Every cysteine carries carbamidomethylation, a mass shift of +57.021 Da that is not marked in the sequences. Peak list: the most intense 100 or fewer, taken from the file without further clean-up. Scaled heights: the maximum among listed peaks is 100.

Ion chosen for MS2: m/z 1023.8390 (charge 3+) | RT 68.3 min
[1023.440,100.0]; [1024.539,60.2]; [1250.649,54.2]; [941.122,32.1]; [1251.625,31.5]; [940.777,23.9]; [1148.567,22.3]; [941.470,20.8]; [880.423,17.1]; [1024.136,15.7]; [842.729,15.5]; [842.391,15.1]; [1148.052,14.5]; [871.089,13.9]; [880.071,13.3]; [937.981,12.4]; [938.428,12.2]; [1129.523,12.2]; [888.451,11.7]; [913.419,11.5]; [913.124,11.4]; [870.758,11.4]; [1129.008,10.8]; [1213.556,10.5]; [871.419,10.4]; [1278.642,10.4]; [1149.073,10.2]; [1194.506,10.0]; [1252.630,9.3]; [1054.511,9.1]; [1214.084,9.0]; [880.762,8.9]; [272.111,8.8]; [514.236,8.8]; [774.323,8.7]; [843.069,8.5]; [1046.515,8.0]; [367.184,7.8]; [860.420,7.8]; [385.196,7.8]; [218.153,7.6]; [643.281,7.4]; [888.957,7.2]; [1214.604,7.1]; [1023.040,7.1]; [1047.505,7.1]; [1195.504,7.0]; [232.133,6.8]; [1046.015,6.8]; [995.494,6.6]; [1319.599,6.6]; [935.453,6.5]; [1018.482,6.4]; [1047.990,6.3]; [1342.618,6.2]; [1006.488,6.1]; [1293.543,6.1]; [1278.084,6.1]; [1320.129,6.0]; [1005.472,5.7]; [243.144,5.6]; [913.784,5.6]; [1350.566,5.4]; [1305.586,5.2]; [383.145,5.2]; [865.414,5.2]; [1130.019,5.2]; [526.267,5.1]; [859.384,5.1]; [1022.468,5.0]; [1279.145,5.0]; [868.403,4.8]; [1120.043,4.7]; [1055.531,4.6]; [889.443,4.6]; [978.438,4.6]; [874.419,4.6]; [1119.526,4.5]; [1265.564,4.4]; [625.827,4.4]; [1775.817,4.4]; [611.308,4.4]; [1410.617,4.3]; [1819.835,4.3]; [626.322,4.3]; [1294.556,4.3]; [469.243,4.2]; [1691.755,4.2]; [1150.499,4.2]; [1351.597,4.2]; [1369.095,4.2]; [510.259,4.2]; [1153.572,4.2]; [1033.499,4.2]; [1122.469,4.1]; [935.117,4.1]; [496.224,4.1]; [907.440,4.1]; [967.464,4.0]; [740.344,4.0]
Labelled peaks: 232.13 (y2); 1250.65 (y11); 625.83 (y11++); 859.38 (b8); 1150.50 (b10); 1351.60 (b12); 1819.84 (b16); 1047.51 (b18++); 1129.01 (b19++); 1319.60 (b23++); 1120.04 (b19-H2O++)
Assignment: HGMTLTSMYQNSNIQIHHYPNGIVTVN (prob. 55%) / none of these (prob. 45%)
Neutral mass: 3068.495 Da

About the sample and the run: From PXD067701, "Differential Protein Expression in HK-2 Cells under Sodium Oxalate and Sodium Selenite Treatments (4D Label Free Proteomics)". Organism: Homo sapiens. Enzyme: trypsin. MS instrument: Q Exactive | fragmentation: HCD.